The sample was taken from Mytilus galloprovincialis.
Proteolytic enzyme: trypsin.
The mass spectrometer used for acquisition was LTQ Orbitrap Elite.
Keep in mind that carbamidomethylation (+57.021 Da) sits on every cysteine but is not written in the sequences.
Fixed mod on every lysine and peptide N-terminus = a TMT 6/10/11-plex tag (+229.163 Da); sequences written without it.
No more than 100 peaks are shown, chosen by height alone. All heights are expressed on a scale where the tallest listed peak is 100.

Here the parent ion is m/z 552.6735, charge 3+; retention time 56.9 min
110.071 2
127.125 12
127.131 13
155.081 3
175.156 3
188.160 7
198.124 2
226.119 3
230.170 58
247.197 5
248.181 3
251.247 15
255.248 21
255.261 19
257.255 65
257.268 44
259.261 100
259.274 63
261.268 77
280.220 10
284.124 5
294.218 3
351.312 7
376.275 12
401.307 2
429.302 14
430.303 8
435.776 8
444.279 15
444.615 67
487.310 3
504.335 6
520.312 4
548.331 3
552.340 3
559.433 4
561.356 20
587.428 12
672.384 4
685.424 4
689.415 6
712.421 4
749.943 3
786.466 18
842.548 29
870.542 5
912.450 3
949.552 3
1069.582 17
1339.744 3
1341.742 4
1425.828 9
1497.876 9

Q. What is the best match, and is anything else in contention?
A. KPGEPQGQK [99%]

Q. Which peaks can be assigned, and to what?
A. 230.170 = cleaved tag, 842.548 = a4, 561.356 = y3, 786.466 = y5, 1069.582 = y8, 127.131 = reporter, 587.428 = b1, 376.275 = y1, 127.125 = reporter, 435.776 = b4^2+, 689.415 = y4, 504.335 = y2, 870.542 = b4, 559.433 = a1, 672.384 = y4-NH3, 294.218 = b1^2+, 487.310 = y2-NH3, 548.331 = b6^2+